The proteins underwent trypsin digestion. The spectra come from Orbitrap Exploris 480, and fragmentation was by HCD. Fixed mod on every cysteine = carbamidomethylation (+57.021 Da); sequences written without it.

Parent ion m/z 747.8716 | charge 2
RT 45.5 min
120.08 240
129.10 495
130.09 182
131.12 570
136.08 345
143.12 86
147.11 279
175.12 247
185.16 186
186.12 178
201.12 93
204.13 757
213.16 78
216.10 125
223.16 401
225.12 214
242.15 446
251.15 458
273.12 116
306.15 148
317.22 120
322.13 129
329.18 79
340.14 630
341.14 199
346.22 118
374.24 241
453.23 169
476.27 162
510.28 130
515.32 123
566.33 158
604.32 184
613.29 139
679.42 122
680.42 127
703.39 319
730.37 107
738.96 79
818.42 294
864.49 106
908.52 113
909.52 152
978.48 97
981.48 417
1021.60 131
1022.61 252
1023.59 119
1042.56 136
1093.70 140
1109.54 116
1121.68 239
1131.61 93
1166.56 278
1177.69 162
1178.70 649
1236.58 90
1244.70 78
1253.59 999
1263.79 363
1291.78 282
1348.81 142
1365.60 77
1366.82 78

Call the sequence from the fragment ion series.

The neutral mass is 1493.729 Da for the 2+ precursor at m/z 747.8716.

The y-ion series, read from the C-terminus, with a start of 19.018 (water plus a proton):
y1 175.12: +156.10 = R
y(n) 476.27: +301.15 = an open gap
y(n) 604.32: +128.05 = Q
y(n) 703.39: +99.07 = V
y(n) 818.42: +115.03 = D
y(n) 981.48: +163.06 = Y
y(n) 1109.54: +128.06 = Q
y(n) 1166.56: +57.02 = G
y(n) 1253.59: +87.03 = S
Step from the last y ion to MH+: 241.15 = maybe L/I + Q; order not shown

We read the b series from the N-terminus, starting from a proton (1.007):
b2 242.15: +241.14 = maybe L/I + Q; order not shown
b3 329.18: +87.03 = S

Putting the steps together: [241.14]SGQYDVQ[301.15]R. This is not a full sequence.

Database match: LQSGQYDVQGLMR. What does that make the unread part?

Gap 241.14 -> LQ (241.143)
Gap 301.15 -> GLM (301.146)
Its calculated mass is 1493.730 Da, and the precursor gives 1493.729.

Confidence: 99%
Peak labels: Y immonium = 136.08 | y(1) = 175.12 | b(2)-NH3 = 225.12 | b(2) = 242.15 | int. QSG = 273.12 | b(3) = 329.18 | y(4) = 476.27 | y(5) = 604.32 | y(6) = 703.39 | y(7) = 818.42 | y(8) = 981.48 | y(9) = 1109.54 | y(10) = 1166.56 | y(11) = 1253.59